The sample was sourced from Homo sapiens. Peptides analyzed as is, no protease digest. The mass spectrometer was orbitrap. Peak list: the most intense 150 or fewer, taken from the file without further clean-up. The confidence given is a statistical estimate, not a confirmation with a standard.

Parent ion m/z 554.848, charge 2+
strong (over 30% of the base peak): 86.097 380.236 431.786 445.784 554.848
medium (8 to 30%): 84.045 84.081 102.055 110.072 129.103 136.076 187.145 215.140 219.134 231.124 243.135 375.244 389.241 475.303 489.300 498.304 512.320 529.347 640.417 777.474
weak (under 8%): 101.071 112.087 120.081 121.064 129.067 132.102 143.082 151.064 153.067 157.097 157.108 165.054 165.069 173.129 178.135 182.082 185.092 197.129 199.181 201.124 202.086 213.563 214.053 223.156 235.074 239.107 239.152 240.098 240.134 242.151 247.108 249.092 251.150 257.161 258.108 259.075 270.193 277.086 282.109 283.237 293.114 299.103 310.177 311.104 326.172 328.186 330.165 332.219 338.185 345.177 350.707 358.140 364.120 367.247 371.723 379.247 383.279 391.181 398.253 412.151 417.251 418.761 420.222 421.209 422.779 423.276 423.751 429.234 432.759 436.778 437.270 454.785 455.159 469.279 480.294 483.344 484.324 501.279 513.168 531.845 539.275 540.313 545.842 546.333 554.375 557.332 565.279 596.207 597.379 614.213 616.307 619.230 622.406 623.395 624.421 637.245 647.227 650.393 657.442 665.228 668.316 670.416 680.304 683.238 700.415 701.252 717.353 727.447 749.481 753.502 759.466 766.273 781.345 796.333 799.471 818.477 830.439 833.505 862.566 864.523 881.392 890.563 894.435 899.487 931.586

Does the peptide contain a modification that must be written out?
Modifications to report: none.

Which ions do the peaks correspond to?
- 380.236: b6-H2O²⁺
- 86.097: Imm-L/I
- 554.848: p²⁺
- 445.784: b7²⁺
- 640.417: b5
- 389.241: b6²⁺
- 84.081: Imm-K-NH3
- 110.072: Imm-H
- 777.474: b6
- 215.140: int LE-CO
- 489.300: b8²⁺
- 512.320: b4
- 243.135: int LE
- 84.045: Imm-E-H2O
- 219.134: y2
- 102.055: Imm-E
- 132.102: y1
- 251.150: int HI
- 201.124: y2-H2O
- 223.156: int HI-CO
- 545.842: p-H2O²⁺
- 749.481: a6
- 759.466: b6-H2O
- 480.294: b8-H2O²⁺
- 469.279: y4
- 623.395: b5-NH3
- 436.778: b7-H2O²⁺
- 437.270: b7-NH3²⁺
- 546.333: p-NH3²⁺
- 332.219: y3
- 484.324: a4
- 379.247: int KHI
- 383.279: b3
- 862.566: a7
- 890.563: b7
- 597.379: y5
- 112.087: Imm-R-NH3
- 622.406: b5-H2O
- 270.193: b2
- 338.185: int HIS

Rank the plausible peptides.
#1 RLLEKHISL: 0.98

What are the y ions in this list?
y1, y2, y3, y4 and y5.

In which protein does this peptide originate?
Transient receptor potential cation channel subfamily M member 1 (TRPM1, Q7Z4N2), residues 228 to 236.

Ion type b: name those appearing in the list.
b2, b3, b4, b5, b6, b7 and b8.